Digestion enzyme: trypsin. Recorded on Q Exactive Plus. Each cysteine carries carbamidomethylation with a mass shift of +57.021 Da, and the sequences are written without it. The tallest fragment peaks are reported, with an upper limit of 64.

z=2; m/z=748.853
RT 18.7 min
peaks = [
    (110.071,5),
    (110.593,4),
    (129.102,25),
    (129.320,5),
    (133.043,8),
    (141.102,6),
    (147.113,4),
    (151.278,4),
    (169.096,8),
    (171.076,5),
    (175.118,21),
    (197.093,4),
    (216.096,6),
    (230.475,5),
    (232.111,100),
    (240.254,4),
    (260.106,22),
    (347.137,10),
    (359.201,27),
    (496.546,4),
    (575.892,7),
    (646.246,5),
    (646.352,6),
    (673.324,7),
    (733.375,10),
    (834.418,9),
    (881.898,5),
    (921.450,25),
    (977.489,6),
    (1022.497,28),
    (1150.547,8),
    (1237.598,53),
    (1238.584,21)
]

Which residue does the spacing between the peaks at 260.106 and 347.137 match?
The step is 87.031; serine (S) has residue mass 87.032 and matches it.

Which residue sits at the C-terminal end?
Arginine (R).

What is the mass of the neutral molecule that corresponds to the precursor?
Neutral mass = 2 × (m/z − 1.00728) = 1495.691 Da.

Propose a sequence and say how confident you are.
CVSQTSTSSSLPSR
Assignment confidence: near certain, 99%
Other candidates: none in contention

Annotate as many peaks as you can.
{"a1": 133.043, "y1": 175.118, "int SQ": 216.096, "a2": 232.111, "b2": 260.106, "b3": 347.137, "y3": 359.201, "b6-NH3": 646.246, "y6": 646.352, "y7": 733.375, "y8": 834.418, "y9": 921.450, "y10": 1022.497, "y11": 1150.547, "y12": 1237.598}

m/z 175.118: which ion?
m/z 175.118 represents y1, namely the last residue (R), charge 1+.

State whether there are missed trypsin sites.
No missed cleavages.

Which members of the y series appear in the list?
y1, y3, y6, y7, y8, y9, y10, y11 and y12.